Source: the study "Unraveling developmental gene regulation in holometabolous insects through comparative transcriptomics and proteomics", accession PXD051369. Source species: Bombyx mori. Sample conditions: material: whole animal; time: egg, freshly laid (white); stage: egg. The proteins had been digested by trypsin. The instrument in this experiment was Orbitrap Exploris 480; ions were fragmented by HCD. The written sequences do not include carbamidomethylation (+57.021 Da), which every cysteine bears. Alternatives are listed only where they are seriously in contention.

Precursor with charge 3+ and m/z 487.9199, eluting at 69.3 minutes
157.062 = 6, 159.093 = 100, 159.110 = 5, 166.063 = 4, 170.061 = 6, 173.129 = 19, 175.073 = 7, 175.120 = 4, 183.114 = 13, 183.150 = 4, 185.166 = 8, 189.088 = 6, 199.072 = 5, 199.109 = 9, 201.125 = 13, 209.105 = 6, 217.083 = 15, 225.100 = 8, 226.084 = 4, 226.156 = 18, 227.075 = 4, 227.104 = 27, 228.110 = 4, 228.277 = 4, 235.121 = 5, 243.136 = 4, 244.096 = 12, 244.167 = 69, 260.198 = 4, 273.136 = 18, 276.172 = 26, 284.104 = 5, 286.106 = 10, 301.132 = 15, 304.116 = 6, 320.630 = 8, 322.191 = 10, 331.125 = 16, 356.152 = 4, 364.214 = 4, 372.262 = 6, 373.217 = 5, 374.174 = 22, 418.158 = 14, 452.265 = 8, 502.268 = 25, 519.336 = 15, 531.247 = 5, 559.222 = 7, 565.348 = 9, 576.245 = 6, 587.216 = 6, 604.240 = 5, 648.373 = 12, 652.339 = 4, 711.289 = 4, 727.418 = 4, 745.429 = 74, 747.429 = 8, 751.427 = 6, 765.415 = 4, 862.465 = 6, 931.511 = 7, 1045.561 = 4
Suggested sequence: ISSENWPEFKPK (secure)
Mods: none; Calculated mass: 1460.7300 Da; Intensity explained: 78%; Bond coverage: 8 of 11; Protein: glutathione transferase (GST sigma, Q5CCJ4); Location: 34-45; Protein's organism: Bombyx mori; Precursor neutral mass: 1460.738 Da; Stretches of unproven order: I1-S2, S3-E4, P11-K12
Matched peaks: 159.093 -> Imm-W; 745.429 -> y6; 244.167 -> y2; 227.104 -> int PE; 276.172 -> int FK; 502.268 -> int PEFK; 374.174 -> int PEF; 173.129 -> a2; 273.136 -> int NW-CO; 226.156 -> y2-H2O; 331.125 -> int SEN; 519.336 -> y4; 301.132 -> int NW; 217.083 -> int SE; 418.158 -> int SSEN; 183.114 -> b2-H2O; 201.125 -> b2; 648.373 -> y5; 244.096 -> int EN; 286.106 -> int SSE-H2O; 199.109 -> int PE-CO; 931.511 -> y7; 175.073 -> int SS; 157.062 -> int SS-H2O; 189.088 -> int SE-CO; 304.116 -> int SSE; 372.262 -> y3; 199.072 -> int SE-H2O; 373.217 -> y6++; 531.247 -> b5; 226.084 -> int EN-H2O; 364.214 -> y6-H2O++; 1045.561 -> y8; 727.418 -> y6-H2O